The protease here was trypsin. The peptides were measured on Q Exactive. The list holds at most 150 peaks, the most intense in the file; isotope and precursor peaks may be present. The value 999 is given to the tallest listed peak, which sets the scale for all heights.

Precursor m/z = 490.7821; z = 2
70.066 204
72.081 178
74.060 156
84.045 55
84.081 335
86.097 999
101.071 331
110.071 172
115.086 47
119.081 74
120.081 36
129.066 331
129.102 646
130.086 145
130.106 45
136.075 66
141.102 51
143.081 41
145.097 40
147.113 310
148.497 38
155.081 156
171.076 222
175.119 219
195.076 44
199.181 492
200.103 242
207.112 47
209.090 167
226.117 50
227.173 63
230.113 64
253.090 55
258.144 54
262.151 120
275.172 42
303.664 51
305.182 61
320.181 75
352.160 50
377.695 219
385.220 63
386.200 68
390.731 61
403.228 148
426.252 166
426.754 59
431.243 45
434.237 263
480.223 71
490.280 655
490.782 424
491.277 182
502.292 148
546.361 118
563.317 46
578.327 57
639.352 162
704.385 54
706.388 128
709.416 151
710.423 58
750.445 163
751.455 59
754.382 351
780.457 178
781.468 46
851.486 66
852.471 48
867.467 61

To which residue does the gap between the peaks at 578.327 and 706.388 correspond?
The difference is 128.061, which corresponds to glutamine (Q), residue mass 128.059.

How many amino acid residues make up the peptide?
8 amino acid residues.

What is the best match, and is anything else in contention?
LLDHVQQK
Estimated probability: 0.99

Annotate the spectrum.
86.10 = Imm-L/I | 129.10 = y1-H2O | 199.18 = a2 | 754.38 = y6 | 84.08 = Imm-K-NH3 | 101.07 = Imm-Q | 147.11 = y1 | 434.24 = y7++ | 377.70 = y6++ | 72.08 = Imm-V | 110.07 = Imm-H | 639.35 = y5 | 403.23 = y3 | 502.29 = y4 | 130.09 = y1-NH3 | 706.39 = b6 | 320.18 = y5++ | 386.20 = y3-NH3 | 227.17 = b2 | 385.22 = y3-H2O | 867.47 = y7 | 578.33 = b5 | 253.09 = internal-DH | 84.05 = Imm-Q-NH3 | 258.14 = y2-NH3 | 352.16 = internal-DHV | 130.11 = y1-H2O M+1 | 275.17 = y2

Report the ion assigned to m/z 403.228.
That's y3 at m/z 403.228, in other words the last 3 residues (QQK), charge 1+.